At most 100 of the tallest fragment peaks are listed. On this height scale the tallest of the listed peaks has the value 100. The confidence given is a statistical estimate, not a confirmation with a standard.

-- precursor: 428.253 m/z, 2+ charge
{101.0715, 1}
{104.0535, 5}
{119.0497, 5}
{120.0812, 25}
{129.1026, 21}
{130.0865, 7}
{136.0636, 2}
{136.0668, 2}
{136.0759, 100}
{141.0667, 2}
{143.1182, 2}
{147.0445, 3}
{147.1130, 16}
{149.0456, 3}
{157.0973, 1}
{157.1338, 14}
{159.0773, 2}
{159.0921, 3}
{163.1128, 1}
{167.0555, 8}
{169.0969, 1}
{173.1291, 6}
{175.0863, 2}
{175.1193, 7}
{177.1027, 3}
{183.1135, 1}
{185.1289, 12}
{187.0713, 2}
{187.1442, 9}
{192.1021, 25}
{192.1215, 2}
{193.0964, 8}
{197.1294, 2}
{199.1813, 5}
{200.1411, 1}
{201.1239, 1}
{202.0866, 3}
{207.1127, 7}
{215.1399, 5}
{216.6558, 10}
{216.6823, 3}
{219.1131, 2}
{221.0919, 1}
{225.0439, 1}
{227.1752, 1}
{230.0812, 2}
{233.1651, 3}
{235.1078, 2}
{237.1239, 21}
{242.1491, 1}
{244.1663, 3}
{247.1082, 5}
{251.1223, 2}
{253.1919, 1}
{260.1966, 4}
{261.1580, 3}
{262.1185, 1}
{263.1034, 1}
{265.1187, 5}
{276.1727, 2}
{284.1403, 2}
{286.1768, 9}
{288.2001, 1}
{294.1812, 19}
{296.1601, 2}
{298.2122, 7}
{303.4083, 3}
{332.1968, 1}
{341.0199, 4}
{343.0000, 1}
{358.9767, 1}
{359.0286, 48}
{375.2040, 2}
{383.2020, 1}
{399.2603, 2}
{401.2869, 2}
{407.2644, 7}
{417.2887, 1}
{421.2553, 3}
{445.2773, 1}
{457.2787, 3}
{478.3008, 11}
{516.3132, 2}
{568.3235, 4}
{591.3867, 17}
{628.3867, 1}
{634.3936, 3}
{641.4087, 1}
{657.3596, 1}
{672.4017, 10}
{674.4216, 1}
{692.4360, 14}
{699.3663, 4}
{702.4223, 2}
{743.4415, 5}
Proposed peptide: YTLALFK - 0.99
Modifications: none; Chemical formula: C43H66N8O10; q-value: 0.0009; Observed mass: 854.491 Da; Order not shown by the fragments: none
Peaks accounted for: 120.0812 imm. F, 129.1026 y1-H2O, 130.0865 y1-NH3, 136.0759 imm. Y, 147.1130 y1, 157.1338 internal LA-CO, 185.1289 internal LA, 187.1442 internal TL-CO, 197.1294 internal TL-H2O, 215.1399 internal TL, 233.1651 internal LF-CO, 237.1239 a2, 247.1082 b2-H2O, 261.1580 internal LF, 265.1187 b2, 276.1727 y2-H2O, 286.1768 internal TLA, 294.1812 y2, 298.2122 internal LAL, 332.1968 internal ALF, 399.2603 internal TLAL, 407.2644 y3, 478.3008 y4, 591.3867 y5, 674.4216 y6-H2O, 692.4360 y6

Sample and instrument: The digestion used trypsin. Fragmentation mode: HCD.